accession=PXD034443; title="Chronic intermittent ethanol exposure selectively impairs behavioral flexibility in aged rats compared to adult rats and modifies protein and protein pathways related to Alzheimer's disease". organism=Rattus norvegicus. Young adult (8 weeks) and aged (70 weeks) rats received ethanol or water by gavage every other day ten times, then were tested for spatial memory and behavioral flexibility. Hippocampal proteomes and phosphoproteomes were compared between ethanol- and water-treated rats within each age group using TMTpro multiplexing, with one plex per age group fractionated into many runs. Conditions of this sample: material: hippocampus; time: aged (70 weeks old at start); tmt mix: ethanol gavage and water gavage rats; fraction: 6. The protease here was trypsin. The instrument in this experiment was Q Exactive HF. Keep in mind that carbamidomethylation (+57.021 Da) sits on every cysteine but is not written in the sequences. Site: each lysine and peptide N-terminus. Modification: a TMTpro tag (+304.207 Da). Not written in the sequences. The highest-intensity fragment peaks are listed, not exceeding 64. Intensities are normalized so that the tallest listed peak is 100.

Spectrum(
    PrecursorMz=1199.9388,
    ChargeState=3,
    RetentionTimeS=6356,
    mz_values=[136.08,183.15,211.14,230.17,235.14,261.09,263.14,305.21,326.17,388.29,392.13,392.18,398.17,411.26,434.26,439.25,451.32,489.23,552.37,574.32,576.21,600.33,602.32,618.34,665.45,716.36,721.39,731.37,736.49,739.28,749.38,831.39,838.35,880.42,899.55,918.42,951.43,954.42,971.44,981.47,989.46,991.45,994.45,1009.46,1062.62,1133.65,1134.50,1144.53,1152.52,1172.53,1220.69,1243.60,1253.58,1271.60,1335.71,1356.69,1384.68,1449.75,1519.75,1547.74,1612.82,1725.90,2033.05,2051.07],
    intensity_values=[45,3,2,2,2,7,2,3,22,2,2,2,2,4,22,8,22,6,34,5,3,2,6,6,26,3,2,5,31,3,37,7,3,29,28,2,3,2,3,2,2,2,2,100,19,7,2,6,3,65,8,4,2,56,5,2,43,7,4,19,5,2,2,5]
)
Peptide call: EPSMMEYVLYPLDLYNDSAYYALTK
Confidence in the match: high
Lower-ranked matches: n/a
Monoisotopic mass: 3596.7956 Da
Share of listed intensity explained: 94%
Cleavages seen: 21 of 24
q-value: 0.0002
From protein: Cytoplasmic FMR1-interacting protein (Cyfip2, A0A0G2JT63)
Position in protein: 681-705
Protein's organism: Rattus norvegicus
Order not shown by the fragments: P2-S3, P11-D13
Assigned peaks:
* 136.08 = Y immonium
* 183.15 = int(PL-CO)
* 211.14 = int(PL)
* 235.14 = int(YV-CO)
* 261.09 = int(ME)
* 263.14 = int(YV)
* 305.21 = tag ion
* 326.17 = int(PLD)
* 392.18 = int(EYV)
* 398.17 = int(AYY)
* 434.26 = b1
* 439.25 = int(PLDL)
* 451.32 = y1
* 489.23 = int(YPLD)
* 552.37 = y2
* 576.21 = int(PSMME)
* 600.33 = b3-H2O
* 602.32 = int(PLDLY)
* 618.34 = b3
* 665.45 = y3
* 716.36 = int(PLDLYN)
* 721.39 = a4
* 731.37 = b4-H2O
* 736.49 = y4
* 739.28 = int(PSMMEY)
* 749.38 = b4
* 880.42 = b5
* 899.55 = y5
* 981.47 = a6
* 991.45 = b6-H2O
* 1009.46 = b6
* 1062.62 = y6
* 1133.65 = y7
* 1144.53 = a7
* 1172.53 = b7
* 1220.69 = y8
* 1243.60 = a8
* 1253.58 = b8-H2O
* 1271.60 = b8
* 1335.71 = y9
* 1356.69 = a9
* 1384.68 = b9
* 1449.75 = y10
* 1519.75 = a10
* 1547.74 = b10
* 1612.82 = y11
* 1725.90 = y12
* 2033.05 = y15-H2O
* 2051.07 = y15